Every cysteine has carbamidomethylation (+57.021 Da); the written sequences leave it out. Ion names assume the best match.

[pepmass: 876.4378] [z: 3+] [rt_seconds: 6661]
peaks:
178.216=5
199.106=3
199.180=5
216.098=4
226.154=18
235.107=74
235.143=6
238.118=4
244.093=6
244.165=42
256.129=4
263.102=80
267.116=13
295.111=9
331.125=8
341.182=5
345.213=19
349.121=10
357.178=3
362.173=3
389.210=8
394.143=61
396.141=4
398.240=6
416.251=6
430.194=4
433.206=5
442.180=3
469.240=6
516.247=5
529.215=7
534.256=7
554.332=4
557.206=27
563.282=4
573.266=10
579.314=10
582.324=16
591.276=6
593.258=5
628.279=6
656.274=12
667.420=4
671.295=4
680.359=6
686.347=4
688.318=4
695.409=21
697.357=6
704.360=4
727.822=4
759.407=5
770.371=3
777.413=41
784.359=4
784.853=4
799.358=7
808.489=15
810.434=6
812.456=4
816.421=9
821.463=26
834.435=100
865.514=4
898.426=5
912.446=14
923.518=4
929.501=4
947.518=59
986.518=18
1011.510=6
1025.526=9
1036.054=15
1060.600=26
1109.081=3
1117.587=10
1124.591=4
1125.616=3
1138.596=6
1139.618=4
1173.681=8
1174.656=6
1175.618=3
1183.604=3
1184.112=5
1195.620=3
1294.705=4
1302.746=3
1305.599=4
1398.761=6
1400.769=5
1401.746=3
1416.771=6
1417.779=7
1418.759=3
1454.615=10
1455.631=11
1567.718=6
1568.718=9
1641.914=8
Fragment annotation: 199.106 int(PT); 216.098 int(SQ); 226.154 y2-H2O; 235.107 a2; 238.118 int(GPT-H2O); 244.093 int(QD); 244.165 y2; 256.129 int(GPT); 263.102 b2; 267.116 int(MY-CO); 295.111 int(MY); 331.125 int(SQD); 341.182 int(DPK); 345.213 y3; 357.178 int(DQL); 362.173 int(PTY); 389.210 y7++; 394.143 b3; 398.240 y4-H2O; 416.251 y4; 430.194 int(VSQD); 433.206 int(PTYA); 442.180 int(FMY); 469.240 int(QDPK); 534.256 int(PTYAT); 557.206 b4; 579.314 y5; 582.324 int(PKDQL); 628.279 a5; 656.274 b5; 680.359 y6; 695.409 int(PKDQLL); 727.822 b12++; 759.407 y7-H2O; 777.413 y7; 784.359 b13++; 812.456 y15-H2O++; 816.421 y8-H2O; 821.463 y15++; 834.435 y8; 929.501 y9-H2O; 947.518 y9; 986.518 y18++; 1036.054 y19++; 1060.600 y10; 1109.081 y20-NH3++; 1117.587 y20++; 1173.681 y11; 1398.761 y13-H2O; 1416.771 y13; 1417.779 y13 iso1; 1454.615 b12; 1455.631 b12 iso1; 1567.718 b13; 1568.718 b13 iso1; 1641.914 y15
Possible identities:
1. DFMYVSQDPKDQLLLGPTYATPK | near certain
Modified residues: none; Theoretical neutral mass: 2626.2989 Da; Explained intensity: 79%; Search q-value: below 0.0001; Source protein: Trifunctional enzyme subunit beta, mitochondrial (HADHB, P55084); Position in protein: 339-361; Organism: Homo sapiens; Precursor neutral mass: 2626.292 Da; Order not shown by the fragments: D1-F2, S6-D8, P9-K10, D11-Q12, P22-K23

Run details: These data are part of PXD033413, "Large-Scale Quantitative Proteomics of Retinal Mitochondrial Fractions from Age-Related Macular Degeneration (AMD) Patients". The biological material was derived from Homo sapiens. Experimental condition: material: retinal pigment epithelium, organelle-enriched fraction; clinical group: early AMD (Minnesota Grading System stage 2). Protein digestion was performed with trypsin. Instrument used: Orbitrap Fusion Lumos.